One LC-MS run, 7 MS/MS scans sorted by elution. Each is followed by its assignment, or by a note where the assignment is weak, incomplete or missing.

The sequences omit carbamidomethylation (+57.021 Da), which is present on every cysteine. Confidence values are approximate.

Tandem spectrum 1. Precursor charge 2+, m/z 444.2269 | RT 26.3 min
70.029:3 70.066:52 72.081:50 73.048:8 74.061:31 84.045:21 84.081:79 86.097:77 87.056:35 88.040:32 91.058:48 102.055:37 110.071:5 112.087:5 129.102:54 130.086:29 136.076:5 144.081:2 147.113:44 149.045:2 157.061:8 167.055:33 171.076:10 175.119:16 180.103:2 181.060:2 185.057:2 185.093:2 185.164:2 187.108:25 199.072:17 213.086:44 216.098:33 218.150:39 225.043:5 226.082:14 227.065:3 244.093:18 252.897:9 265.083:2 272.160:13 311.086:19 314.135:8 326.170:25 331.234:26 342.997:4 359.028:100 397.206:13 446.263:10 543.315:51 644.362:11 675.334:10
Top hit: NETPDLAK [very high, 99%]
Precursor error: -0.4 ppm
Ions assigned:
84.081 immonium K-NH3
86.097 immonium L/I
129.102 y1-H2O
70.066 immonium P
543.315 y5
147.113 y1
218.150 y2
102.055 immonium E
87.056 a1
216.098 a2
88.040 immonium D
74.061 immonium T
130.086 y1-NH3
331.234 y3
326.170 internal PDL
84.045 immonium E-H2O
244.093 b2
226.082 b2-H2O
397.206 internal PDLA
272.160 y5^2+
644.362 y6
446.263 y4
314.135 internal TPD
227.065 b2-NH3

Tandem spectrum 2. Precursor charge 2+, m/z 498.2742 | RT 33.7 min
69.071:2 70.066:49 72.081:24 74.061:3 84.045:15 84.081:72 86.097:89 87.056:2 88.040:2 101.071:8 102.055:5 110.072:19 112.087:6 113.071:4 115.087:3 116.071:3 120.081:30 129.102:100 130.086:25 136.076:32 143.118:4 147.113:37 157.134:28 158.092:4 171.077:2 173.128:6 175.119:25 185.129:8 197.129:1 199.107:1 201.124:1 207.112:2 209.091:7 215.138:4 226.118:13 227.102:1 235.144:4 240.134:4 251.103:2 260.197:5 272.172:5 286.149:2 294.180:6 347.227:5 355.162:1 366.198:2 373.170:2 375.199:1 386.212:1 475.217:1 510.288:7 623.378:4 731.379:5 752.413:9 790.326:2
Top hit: DKEIYSIK [very high, 99%]
Precursor error: +0.3 ppm
Ions assigned:
129.102 y1-H2O
86.097 immonium L/I
84.081 immonium K-NH3
147.113 y1
136.076 immonium Y
130.086 y1-NH3
84.045 immonium E-H2O
226.118 b2-H2O
752.413 y6
510.288 y4
102.055 immonium E
347.227 y3
260.197 y2
623.378 y5
373.170 b3
88.040 a1
227.102 b2-NH3
355.162 b3-H2O

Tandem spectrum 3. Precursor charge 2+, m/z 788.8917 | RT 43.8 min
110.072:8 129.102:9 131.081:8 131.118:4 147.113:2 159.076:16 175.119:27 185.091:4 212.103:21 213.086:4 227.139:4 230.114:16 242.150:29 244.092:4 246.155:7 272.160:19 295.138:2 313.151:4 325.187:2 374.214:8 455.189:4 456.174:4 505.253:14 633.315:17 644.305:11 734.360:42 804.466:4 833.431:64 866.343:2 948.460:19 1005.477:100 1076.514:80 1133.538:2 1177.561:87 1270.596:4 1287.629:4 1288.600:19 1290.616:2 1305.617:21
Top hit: SAIQTAGDVTQMQAR [very high, 99%]
Precursor error: +0.9 ppm
Ions assigned:
1005.477 y9
1177.561 y11
1076.514 y10
833.431 y7
734.360 y6
242.150 internal IQ
175.119 y1
212.103 internal QT-H2O
1305.617 y12
1288.600 y12-NH3
948.460 y8
272.160 b3
633.315 y5
159.076 b2
230.114 internal QT
505.253 y4
644.305 y12-H2O^2+
374.214 y3
131.081 a2
246.155 y2
244.092 internal AGD

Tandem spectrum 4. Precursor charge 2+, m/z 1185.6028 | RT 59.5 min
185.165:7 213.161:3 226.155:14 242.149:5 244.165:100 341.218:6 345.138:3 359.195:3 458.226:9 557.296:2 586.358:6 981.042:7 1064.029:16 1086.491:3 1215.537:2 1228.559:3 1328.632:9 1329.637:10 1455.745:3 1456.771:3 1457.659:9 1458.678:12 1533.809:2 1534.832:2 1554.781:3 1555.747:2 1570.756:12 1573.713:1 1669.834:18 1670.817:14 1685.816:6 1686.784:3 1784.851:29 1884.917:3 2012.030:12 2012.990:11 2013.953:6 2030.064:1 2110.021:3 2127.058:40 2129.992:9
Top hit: VLQTDIELEERVEDDVKDPK [moderate, 70%]; alternatively VLQTDLELEERVEDDVKDPK [very low, 20%]
I/L variants: identical fragment masses.
Ions assigned under the best match:
244.165 y2
2127.058 b18
1784.851 b15
1669.834 b14
1064.029 b18^2+
226.155 y2-H2O
2012.030 b17
2012.990 y17-NH3
458.226 internal LQTD
185.165 a2
586.358 y5
341.218 b3
242.149 internal LQ
359.195 y3
2110.021 b18-NH3
213.161 b2
557.296 b5

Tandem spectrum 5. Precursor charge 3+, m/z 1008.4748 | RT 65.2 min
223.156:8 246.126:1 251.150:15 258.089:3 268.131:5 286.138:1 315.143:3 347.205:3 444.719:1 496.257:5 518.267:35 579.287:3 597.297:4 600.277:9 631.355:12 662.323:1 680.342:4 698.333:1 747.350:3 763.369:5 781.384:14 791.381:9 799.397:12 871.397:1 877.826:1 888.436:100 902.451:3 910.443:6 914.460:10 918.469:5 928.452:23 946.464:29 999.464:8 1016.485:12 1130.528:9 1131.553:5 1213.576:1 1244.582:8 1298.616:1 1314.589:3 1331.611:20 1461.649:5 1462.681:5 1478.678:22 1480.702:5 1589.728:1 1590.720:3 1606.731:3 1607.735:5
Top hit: HLSSATTTFPTSWQFSNNQPCIGNTAR [very high, 99%]
Precursor error: +1.1 ppm; Source protein: LIMR family protein At5g01460 (At5g01460, Q9M028); Taxon: Arabidopsis thaliana
Ions assigned:
888.436 y8
518.267 y5
946.464 b9
928.452 b9-H2O
1478.678 y13
1331.611 y12
251.150 b2
781.384 b8-H2O
799.397 b8
631.355 y6
1016.485 y9
600.277 internal PTSWQ
1130.528 y10
791.381 y7
999.464 y9-NH3
1244.582 y11
223.156 a2
268.131 internal PTS-H2O
496.257 b5
1461.649 y13-NH3
918.469 a9
680.342 b7-H2O
597.297 b6
258.089 internal PC
579.287 b6-H2O
1314.589 y12-NH3
347.205 y3
315.143 internal WQ
747.350 internal PTSWQF
1590.720 y14-NH3 iso1
1606.731 y14
1589.728 y14-NH3
1213.576 b12-H2O
444.719 y8^2+
286.138 internal PTS
871.397 y8-NH3
698.333 b7

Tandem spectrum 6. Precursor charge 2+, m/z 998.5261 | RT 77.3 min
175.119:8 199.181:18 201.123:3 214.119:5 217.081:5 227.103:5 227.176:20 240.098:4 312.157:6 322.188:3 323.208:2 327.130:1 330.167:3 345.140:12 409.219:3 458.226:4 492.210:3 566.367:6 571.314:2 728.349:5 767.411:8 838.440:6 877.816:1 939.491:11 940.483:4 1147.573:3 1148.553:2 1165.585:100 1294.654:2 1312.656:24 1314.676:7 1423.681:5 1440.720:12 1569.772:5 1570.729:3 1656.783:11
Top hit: LLISEQFPETAGSITSFR [very high, 99%]
Precursor error: +3.2 ppm
Ions assigned:
1165.585 y11
1312.656 y12
227.176 b2
199.181 a2
345.140 internal SEQ
1440.720 y13
1656.783 y15
939.491 y9
175.119 y1
767.411 y7
838.440 y8
312.157 internal ISE-H2O
227.103 internal PE
217.081 internal SE
1569.772 y14
1423.681 y13-NH3
458.226 internal ISEQ
201.123 internal IS
492.210 internal SEQF
330.167 internal ISE
1147.573 y11-H2O
409.219 y3
322.188 y2
1294.654 y12-H2O
1148.553 y11-NH3
327.130 internal SEQ-H2O

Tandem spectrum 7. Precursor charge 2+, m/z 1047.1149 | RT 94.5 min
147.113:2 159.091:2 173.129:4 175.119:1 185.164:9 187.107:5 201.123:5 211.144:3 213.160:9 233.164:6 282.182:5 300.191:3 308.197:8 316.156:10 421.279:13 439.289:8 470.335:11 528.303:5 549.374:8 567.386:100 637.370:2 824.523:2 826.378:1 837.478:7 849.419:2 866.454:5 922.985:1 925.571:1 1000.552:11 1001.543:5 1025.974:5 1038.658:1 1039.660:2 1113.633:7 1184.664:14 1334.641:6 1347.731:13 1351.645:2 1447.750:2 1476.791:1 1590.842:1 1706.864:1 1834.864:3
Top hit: LVSLDVSNNLLTGSIPPLLK [high, 90%]
Precursor error: +0.4 ppm
Ions assigned:
567.386 y5
421.279 internal IPPL
470.335 y4
185.164 a2
213.160 b2
308.197 internal IPP
187.107 internal VS
201.123 internal SL
528.303 b5
282.182 b3-H2O
173.129 internal SL-CO
300.191 b3
211.144 internal IP
824.523 y8
147.113 y1
925.571 y9
1038.658 y10
Likely interfering peptide: LFEDNEYALYTVTLFTR, 2+, precursor 1048.02. Ions: y1 175.119, y5 637.370, y7 837.478, y8 1000.552, y9 1113.633, y10 1184.664, y11 1347.731

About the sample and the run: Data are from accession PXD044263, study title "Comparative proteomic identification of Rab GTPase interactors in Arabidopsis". Derived from Arabidopsis thaliana. Sample conditions: strain: Col-0; material: roots; treatment: naphthyl acetic acid; dose: 5 µM; time: 3 days after treatment (17 days growth); medium: 0.3x Murashige and Skoog, 1% sucrose, liquid; extract: anti-GFP co-immunoprecipitation of crosslinked microsomes. Cleavage enzyme: trypsin. Analysis was carried out on Q Exactive.